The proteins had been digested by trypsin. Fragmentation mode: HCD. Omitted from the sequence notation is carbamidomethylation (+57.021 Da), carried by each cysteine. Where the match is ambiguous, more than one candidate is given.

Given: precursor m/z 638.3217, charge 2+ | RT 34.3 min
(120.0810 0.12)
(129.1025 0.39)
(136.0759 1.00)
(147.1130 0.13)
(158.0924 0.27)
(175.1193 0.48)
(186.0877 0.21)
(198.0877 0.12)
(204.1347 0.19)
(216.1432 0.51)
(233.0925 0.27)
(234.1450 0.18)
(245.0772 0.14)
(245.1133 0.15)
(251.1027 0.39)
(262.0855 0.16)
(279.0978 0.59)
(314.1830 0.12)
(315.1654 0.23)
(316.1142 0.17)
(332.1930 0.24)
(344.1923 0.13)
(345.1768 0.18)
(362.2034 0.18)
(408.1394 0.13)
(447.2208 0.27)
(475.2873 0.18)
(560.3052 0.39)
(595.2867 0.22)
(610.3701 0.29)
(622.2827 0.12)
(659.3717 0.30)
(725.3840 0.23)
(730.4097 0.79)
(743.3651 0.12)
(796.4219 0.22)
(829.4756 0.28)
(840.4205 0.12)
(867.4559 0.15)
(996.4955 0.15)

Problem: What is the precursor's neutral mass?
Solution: 1274.629 Da, found by subtracting 1.00728 from the m/z and multiplying the difference by 2.

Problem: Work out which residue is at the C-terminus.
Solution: Lysine, written K.

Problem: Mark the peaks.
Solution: 147.11 [y1], 204.13 [y2], 332.19 [y3], 447.22 [y4], 560.31 [y5], 659.37 [y6], 730.41 [y7], 829.48 [y8], 186.09 [b2], 129.10 [y1-H2O], 314.18 [y3-H2O], 315.17 [y3-NH3], 158.09 [a2]

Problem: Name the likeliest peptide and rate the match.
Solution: NANM(+15.99)VAVLDQGK, probability 0.99

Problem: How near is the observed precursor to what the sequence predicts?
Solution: The m/z should be 638.3217 in theory, so the error is 0.0 ppm.

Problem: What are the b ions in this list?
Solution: b2.